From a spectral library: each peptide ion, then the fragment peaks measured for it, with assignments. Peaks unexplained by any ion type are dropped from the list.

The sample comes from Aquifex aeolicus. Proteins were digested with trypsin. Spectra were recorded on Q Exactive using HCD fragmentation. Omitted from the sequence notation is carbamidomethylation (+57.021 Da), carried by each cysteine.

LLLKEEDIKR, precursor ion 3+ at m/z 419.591
BEGIN PEAKS
picco 175.1189 int. 931 y1
picco 199.1804 int. 821 a2
picco 200.1391 int. 127 y3-NH3++
picco 208.6524 int. 429 y3++
picco 227.1747 int. 244 b2
picco 303.2138 int. 641 y2
picco 459.2568 int. 828 y7++
picco 515.7993 int. 495 y8++
picco 531.3224 int. 102 y4
picco 572.3389 int. 295 y9++
picco 660.3678 int. 243 y5
picco 771.4003 int. 97 y6-H2O
picco 789.4089 int. 999 y6
picco 917.5044 int. 192 y7
END PEAKS
Probability: 99%

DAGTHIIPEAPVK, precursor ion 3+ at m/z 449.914
BEGIN PEAKS
picco 159.0766 int. 999 a2
picco 187.0714 int. 236 b2
picco 296.1351 int. 316 internal GTH
picco 320.6873 int. 277 y6++
picco 343.2335 int. 514 y3
picco 409.2211 int. 324 internal GTHI
picco 414.2726 int. 386 y4
picco 482.1984 int. 351 b5
picco 502.3014 int. 263 y9++
picco 543.3113 int. 138 y5
picco 581.3354 int. 195 y11++
picco 595.2802 int. 407 b6
picco 753.4514 int. 390 y7
picco 866.5317 int. 241 y8
END PEAKS
Probability: 99%

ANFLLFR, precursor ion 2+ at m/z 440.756
BEGIN PEAKS
picco 158.0920 int. 99 a2
picco 169.0608 int. 278 b2-NH3
picco 175.1192 int. 257 y1
picco 186.0874 int. 521 b2
picco 233.1647 int. 140 internal FL-CO
picco 261.1594 int. 87 internal FL
picco 305.1600 int. 118 a3
picco 316.1292 int. 62 b3-NH3
picco 322.1865 int. 257 y2
picco 333.1555 int. 155 b3
picco 418.2437 int. 102 y3-NH3
picco 435.2709 int. 999 y3
picco 548.3552 int. 683 y4
picco 695.4229 int. 809 y5
picco 809.4687 int. 84 y6
END PEAKS
Probability: 99%